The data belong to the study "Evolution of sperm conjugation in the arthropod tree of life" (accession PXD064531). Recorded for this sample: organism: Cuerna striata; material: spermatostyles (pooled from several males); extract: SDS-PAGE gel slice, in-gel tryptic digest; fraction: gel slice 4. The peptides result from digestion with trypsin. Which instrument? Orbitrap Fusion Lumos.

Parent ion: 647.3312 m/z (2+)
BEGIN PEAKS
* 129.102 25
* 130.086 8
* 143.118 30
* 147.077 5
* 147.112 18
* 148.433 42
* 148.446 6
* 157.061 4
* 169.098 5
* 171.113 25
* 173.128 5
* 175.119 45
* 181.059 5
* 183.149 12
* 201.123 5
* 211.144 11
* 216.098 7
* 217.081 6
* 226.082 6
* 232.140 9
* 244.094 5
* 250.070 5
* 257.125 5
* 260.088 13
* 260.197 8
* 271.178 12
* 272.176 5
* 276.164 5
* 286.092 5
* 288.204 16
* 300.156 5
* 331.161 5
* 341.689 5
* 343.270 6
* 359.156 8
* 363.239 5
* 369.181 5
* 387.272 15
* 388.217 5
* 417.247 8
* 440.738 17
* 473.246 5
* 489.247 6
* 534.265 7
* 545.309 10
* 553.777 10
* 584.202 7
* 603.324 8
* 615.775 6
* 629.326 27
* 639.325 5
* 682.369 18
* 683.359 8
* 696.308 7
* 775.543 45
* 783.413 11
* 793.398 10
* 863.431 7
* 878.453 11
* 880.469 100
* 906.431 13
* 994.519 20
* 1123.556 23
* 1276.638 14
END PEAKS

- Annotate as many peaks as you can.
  {"143.118": "a2", "171.113": "b2", "175.119": "y1", "216.098": "int. EN-CO", "226.082": "int. EN-H2O", "244.094": "int. EN", "271.178": "y2-NH3", "288.204": "y2", "300.156": "b3", "341.689": "y5++", "417.247": "y3", "440.738": "y7++", "489.247": "y8-NH3++", "545.309": "y4", "553.777": "y9-NH3++", "682.369": "y5", "783.413": "y6", "863.431": "y7-NH3", "880.469": "y7", "994.519": "y8", "1123.556": "y9"}

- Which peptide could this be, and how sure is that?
  AVENPTHQEIR, 0.99

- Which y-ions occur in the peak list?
  y1, y2, y3, y4, y5, y6, y7, y8 and y9.

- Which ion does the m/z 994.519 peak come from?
  m/z 994.519 corresponds to y8, i.e. the last 8 residues (NPTHQEIR), charge 1+.

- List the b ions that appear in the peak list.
  b2 and b3.

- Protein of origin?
  Signal recognition particle 19 kDa protein (g.10283, A0A1B6GK49, Cuerna arida), residues 92 to 102 (not unique: other genes encoding it, 1).